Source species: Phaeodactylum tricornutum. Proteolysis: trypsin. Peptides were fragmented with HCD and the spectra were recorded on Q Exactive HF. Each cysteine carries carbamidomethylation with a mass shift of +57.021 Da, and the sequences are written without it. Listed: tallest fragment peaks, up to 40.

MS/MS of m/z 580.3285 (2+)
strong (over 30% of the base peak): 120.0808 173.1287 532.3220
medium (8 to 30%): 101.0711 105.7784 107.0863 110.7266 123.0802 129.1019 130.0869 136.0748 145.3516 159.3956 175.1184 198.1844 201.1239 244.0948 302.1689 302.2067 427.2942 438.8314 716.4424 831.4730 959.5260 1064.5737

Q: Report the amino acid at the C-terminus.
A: Arginine, symbol R.

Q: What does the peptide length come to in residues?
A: It contains 10 residues.

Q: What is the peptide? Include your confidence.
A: TVQDALPLFR (firm)

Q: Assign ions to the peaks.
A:
y1 +R 175.1184
y4 +PLF 532.3220
y6 +AL 716.4424
y7 +D 831.4730
y8 +Q 959.5260
b2 +TV 201.1239
a2 173.1287
Q immonium 101.0711
F immonium 120.0808

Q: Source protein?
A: protein xylosyltransferase (PTTT1_LOCUS7355, A0A8J9SZM0), residues 75 to 84.

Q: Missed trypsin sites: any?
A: No.

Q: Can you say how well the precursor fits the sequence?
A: We calculate m/z 580.3271, so the error is +2.4 ppm.

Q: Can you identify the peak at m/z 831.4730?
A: m/z 831.4730: y7, the last 7 residues (DALPLFR), charge 1+.